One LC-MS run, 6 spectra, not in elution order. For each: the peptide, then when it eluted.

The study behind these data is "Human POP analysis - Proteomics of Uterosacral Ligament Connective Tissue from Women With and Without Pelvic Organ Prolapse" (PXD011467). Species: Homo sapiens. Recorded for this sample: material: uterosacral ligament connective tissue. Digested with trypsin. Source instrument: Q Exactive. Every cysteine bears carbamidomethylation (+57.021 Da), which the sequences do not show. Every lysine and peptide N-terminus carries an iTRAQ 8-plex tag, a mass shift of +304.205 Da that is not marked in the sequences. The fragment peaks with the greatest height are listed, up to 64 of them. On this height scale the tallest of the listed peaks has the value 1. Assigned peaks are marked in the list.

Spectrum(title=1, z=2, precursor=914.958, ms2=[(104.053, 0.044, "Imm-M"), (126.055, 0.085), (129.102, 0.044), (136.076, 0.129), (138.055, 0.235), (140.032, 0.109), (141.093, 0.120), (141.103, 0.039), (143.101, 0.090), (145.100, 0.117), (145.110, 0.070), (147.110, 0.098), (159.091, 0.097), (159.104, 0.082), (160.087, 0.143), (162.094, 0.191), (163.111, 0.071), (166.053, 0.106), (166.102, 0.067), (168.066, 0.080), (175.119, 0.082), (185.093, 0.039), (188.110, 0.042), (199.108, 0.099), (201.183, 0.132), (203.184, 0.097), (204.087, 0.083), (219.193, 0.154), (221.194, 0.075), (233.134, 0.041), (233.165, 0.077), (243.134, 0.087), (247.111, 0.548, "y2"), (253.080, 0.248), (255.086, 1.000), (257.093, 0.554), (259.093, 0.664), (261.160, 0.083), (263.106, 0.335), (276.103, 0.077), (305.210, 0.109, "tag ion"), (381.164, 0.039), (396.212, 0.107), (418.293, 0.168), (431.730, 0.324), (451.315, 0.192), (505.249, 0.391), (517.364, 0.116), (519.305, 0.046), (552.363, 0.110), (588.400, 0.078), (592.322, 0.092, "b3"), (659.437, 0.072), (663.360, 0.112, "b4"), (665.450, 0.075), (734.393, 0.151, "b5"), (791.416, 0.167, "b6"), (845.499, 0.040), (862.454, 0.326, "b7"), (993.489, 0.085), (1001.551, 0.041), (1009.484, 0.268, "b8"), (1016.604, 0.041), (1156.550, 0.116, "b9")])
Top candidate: GTEAAGAM[Oxidation]FLEAIPM, firm, 99%
tR = 87.8 min

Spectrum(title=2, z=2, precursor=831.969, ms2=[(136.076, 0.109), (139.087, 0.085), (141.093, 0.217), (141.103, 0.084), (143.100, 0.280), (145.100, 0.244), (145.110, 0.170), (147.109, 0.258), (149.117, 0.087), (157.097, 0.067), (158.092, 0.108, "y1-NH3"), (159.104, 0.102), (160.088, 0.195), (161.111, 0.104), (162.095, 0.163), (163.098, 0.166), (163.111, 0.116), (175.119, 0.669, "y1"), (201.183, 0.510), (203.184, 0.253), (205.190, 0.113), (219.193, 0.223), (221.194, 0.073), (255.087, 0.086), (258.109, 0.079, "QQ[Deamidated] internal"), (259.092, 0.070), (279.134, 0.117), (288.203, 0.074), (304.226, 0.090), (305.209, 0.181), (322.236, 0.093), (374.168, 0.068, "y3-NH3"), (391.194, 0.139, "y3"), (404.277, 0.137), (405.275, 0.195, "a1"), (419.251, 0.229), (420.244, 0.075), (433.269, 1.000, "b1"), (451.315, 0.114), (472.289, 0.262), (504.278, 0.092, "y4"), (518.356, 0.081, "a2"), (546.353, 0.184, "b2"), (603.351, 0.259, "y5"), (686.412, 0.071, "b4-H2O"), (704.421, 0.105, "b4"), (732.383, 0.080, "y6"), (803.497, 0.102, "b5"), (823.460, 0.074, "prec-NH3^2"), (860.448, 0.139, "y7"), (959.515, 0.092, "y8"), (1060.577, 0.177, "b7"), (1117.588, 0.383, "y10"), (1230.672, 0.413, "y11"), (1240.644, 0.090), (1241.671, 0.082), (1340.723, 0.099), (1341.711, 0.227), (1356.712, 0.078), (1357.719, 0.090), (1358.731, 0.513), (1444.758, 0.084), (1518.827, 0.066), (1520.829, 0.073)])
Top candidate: QLGTVQQ[Deamidated]VISER, good, 90%; else QLGTVQ[Deamidated]QVISER, speculative, 10%
tR = 50.2 min

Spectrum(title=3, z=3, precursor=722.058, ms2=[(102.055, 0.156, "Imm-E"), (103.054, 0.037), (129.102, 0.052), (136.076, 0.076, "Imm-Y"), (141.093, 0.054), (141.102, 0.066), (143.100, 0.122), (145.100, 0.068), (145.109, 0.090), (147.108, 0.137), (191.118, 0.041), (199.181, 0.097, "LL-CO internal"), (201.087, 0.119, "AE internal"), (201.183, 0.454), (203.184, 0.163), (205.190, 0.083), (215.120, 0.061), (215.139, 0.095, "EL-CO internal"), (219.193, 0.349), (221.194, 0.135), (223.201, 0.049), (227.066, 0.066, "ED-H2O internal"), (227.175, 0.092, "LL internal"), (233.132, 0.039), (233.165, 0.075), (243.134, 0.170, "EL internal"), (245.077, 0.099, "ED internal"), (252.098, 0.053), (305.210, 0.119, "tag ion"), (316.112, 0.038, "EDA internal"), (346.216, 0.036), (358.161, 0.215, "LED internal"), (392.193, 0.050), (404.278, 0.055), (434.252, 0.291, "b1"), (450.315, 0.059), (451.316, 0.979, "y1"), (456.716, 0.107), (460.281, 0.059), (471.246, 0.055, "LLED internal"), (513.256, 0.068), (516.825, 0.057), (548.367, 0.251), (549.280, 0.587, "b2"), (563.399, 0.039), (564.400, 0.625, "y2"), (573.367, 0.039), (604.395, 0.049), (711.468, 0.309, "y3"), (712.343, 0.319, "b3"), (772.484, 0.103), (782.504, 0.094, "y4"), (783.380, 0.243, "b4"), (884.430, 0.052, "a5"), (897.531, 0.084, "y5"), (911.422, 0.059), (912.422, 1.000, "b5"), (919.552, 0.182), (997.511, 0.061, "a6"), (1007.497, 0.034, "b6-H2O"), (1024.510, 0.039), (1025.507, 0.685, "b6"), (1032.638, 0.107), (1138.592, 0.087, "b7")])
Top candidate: EN[Deamidated]YAELLEDAFLK, firm, 99%
tR = 83.6 min

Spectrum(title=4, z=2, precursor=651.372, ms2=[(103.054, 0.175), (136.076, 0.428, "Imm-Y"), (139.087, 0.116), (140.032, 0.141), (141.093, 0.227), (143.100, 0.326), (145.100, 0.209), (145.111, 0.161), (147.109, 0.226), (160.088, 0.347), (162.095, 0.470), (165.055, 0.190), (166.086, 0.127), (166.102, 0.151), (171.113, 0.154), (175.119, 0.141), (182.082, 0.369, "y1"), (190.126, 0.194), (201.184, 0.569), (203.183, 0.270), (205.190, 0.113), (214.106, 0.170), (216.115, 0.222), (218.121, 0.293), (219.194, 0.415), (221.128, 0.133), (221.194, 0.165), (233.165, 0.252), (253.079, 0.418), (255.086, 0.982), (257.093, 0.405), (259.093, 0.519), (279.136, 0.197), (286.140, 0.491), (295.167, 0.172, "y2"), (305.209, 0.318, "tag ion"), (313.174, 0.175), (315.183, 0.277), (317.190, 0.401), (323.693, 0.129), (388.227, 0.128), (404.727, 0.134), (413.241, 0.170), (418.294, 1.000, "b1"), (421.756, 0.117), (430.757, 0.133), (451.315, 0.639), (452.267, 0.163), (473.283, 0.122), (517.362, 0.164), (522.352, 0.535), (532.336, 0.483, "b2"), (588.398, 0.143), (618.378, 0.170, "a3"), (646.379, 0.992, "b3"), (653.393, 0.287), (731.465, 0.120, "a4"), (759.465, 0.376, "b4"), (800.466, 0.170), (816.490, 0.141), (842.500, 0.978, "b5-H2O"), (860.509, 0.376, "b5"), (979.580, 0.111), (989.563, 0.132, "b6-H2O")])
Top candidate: LNNLTFLY, firm, 99%
tR = 87.9 min

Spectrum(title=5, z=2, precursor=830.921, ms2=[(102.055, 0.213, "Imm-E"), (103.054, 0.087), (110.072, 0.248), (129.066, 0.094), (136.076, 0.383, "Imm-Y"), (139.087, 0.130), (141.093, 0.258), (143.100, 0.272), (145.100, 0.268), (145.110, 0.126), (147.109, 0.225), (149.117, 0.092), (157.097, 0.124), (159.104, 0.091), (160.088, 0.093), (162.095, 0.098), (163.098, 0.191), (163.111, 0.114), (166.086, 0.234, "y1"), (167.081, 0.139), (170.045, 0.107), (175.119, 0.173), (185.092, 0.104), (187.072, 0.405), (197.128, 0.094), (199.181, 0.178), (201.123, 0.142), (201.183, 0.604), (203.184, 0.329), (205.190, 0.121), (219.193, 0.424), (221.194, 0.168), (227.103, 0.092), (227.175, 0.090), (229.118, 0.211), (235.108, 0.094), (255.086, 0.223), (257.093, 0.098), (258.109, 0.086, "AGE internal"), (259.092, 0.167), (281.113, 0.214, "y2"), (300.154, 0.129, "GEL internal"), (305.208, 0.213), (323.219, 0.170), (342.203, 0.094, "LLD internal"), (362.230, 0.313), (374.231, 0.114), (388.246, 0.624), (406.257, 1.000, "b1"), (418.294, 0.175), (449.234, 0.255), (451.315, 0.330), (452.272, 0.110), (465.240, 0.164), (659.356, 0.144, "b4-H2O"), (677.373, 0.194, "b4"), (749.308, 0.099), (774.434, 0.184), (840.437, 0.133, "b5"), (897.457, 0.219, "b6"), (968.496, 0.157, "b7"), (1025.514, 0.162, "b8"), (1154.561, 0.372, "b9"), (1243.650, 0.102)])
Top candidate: TPSSYGAGELLDF, firm, 99%
tR = 72.1 min

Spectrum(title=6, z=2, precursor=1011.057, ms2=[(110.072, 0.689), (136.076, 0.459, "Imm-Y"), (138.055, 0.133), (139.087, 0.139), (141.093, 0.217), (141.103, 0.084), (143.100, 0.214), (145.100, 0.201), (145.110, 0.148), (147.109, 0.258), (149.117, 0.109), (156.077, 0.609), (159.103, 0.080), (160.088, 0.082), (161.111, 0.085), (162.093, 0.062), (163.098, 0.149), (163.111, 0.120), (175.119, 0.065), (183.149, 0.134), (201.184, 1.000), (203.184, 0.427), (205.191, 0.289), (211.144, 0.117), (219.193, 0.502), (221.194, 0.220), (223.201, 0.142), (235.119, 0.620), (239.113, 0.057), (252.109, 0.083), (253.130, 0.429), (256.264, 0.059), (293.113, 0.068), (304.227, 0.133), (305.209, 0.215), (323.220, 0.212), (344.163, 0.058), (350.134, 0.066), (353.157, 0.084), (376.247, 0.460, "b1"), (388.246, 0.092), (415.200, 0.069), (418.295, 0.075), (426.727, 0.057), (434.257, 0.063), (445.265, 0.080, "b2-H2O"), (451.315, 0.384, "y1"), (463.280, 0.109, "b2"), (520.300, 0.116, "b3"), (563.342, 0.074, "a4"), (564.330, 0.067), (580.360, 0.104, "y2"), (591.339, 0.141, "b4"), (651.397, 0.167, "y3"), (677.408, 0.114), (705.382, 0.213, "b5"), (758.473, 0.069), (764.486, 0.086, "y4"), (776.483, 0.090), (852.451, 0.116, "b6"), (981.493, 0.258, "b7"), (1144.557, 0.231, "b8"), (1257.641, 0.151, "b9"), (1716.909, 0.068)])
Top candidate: ASGANFEYIIAEK, firm, 99%
tR = 54.5 min